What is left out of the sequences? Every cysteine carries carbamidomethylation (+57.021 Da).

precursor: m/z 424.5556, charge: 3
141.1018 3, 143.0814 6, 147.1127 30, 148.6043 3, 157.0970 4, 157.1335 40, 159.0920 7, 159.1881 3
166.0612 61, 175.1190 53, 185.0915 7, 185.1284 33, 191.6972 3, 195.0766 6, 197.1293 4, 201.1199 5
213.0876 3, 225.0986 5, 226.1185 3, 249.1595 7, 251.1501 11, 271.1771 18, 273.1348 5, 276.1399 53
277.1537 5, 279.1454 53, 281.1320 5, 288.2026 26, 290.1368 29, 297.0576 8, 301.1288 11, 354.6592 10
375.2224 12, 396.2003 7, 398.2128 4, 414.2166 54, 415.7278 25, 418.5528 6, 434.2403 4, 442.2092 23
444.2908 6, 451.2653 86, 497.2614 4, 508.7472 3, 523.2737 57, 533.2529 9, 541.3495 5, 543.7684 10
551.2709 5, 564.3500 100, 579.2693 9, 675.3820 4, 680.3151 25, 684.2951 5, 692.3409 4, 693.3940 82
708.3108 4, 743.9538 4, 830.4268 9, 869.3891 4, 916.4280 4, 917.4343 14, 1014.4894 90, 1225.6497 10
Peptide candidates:
#1 (fo)-HLYHELYLR | 0.80
#2 something unlisted | 0.20
Labelled peaks:
166.0612 b1
175.1190 y1
249.1595 int. LY-CO
251.1501 a2
271.1771 y2-NH3
273.1348 int. YH-CO
277.1537 int. LY
279.1454 b2
281.1320 b4-H2O^2+
288.2026 y2
290.1368 b4^2+
301.1288 int. YH
354.6592 b5^2+
414.2166 a3
415.7278 y6^2+
418.5528 prec-H2O^3+
434.2403 y3-NH3
442.2092 b3
451.2653 y3
497.2614 y7^2+
551.2709 a4
564.3500 y4
579.2693 b4
675.3820 y5-H2O
680.3151 a5
693.3940 y5
708.3108 b5

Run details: This one is from Caenorhabditis elegans. Sample conditions: material: whole worm lysate, RNA bait pulldown; time: gravid adult; medium: NGM plates with E. coli HB101. Digestion enzyme: trypsin. Instrument = Q Exactive. Fragment peaks have been charge-reduced to 1+ wherever their charge could be determined.